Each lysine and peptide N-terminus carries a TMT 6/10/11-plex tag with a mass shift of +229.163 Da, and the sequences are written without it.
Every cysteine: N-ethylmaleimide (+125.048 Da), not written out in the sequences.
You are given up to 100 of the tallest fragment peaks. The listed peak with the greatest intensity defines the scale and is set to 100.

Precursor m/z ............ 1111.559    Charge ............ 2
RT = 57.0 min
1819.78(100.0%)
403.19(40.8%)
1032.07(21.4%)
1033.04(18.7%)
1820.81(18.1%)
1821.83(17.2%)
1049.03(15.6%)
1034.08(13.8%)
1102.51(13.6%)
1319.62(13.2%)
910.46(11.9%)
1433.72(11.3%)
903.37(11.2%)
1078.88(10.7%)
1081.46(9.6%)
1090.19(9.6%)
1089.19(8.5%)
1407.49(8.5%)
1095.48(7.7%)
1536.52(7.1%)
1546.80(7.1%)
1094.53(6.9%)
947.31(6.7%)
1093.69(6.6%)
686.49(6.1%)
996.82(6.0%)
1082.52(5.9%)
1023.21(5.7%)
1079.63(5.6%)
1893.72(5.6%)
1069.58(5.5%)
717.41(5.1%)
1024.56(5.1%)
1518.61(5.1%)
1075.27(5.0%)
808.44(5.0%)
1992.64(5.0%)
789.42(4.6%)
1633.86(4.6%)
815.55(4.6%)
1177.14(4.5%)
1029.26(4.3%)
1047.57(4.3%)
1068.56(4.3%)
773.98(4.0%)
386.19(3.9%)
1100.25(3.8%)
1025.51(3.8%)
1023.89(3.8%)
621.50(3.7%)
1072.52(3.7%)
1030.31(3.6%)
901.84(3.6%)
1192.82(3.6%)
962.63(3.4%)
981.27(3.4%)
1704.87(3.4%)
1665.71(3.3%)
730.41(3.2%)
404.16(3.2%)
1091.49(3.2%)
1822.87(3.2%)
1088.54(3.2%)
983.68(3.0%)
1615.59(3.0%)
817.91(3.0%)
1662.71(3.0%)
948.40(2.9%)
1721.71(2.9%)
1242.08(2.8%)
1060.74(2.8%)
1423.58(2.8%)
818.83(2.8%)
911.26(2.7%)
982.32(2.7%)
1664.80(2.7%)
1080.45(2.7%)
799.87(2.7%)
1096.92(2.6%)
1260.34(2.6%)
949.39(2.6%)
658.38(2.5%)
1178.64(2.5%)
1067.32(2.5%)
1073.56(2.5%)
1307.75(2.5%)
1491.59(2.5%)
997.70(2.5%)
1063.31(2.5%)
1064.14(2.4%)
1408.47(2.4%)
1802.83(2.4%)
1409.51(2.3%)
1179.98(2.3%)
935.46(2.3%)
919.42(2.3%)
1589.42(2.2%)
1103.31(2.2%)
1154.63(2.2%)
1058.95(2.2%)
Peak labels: y2 (403.19), y2 13C (404.16), a2 (658.38), b2 (686.49), y6 (789.42), b3 (815.55), y7 (903.37), b11(2+) (910.46), b4 (962.63), parent-H2O(2+) (1102.51), b6 (1319.62), y10 (1407.49), y10 13C (1408.47), b7 (1433.72), y11-H2O (1518.61), y11 (1536.52), b8 (1546.80), b9 (1633.86), b10 (1704.87), b11-NH3 (1802.83), b11 (1819.78), b11 13C (1820.81)
Putative IDs:
* VKEFCENLSADCR - high
Mods: only the fixed ones
Formula: C90[13C]8H154N22[15N]2O30S2
Protein's organism: Mus musculus
Residues the ladder does not order: V1-K2, C5-E6, C12-R13

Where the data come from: The sample analysed here came from Mus musculus. The proteins underwent trypsin digestion. Instrument = LTQ Orbitrap Velos; fragmentation = CID. MS2 resolution: low (0.5 m/z tolerance).